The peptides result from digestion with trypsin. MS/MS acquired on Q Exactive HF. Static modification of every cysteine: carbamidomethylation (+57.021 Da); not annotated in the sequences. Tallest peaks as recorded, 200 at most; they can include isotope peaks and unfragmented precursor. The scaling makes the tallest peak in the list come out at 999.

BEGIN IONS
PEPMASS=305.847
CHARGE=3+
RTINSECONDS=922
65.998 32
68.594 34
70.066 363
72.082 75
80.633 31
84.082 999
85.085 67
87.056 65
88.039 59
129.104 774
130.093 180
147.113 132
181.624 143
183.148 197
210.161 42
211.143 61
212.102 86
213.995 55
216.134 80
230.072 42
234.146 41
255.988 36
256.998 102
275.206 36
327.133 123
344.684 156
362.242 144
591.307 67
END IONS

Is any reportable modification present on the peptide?
No, none to report.

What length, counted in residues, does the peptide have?
8 residues.

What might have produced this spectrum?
{"KVPNDSKK": "confident, 99%"}

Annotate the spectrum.
84.082 = imm(K-NH3) | 129.104 = y1-H2O | 70.066 = imm(P) | 344.684 = y6(2+) | 362.242 = y3 | 181.624 = y3(2+) | 147.113 = y1 | 327.133 = int. PND | 72.082 = imm(V) | 85.085 = imm(K-NH3) M+1 | 591.307 = y5 | 87.056 = imm(N) | 211.143 = b2-NH3 | 88.039 = imm(D) | 210.161 = b2-H2O | 275.206 = y2

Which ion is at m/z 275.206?
For m/z 275.206, the assignment is y2: the last 2 residues (KK), charge 1+.

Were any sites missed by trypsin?
Yes; the enzyme missed 2, after K1 and K7.